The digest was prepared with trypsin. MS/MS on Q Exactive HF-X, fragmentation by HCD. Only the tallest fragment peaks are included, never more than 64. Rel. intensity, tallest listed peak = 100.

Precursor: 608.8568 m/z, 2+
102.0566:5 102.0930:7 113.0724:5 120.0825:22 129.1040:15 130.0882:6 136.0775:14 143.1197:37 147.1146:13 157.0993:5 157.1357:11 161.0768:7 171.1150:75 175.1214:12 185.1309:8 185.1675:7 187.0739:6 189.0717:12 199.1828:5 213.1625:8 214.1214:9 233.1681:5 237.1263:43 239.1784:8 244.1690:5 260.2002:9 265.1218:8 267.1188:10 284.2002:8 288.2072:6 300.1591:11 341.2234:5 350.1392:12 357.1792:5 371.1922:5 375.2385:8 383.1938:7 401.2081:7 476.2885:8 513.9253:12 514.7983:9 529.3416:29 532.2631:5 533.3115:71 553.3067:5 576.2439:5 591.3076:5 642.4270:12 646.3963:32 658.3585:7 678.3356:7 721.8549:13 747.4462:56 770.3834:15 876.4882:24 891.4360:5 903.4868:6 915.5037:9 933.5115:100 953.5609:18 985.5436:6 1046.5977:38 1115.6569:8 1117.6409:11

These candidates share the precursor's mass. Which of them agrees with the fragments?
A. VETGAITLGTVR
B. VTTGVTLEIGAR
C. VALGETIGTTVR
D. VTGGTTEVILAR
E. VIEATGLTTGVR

VALGETIGTTVR, listed as C. Number of matched b and y ions: 4 for A, 2 for B, 13 for C, 2 for D and 5 for E.

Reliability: 99%
What each peak is: 175.1214: y1 | 375.2385: y3 | 476.2885: y4 | 533.3115: y5 | 646.3963: y6 | 747.4462: y7 | 876.4882: y8 | 933.5115: y9 | 1046.5977: y10 | 1117.6409: y11 | 171.1150: b2 | 284.2002: b3 | 341.2234: b4 | 915.5037: y9-H2O | 514.7983: y10-H2O++ | 553.3067: b6-H2O | 143.1197: a2 | 157.1357: int AL-CO | 185.1309: int AL | 187.0739: int GE | 300.1591: int LGE | 401.2081: int LGET | 102.0566: imm E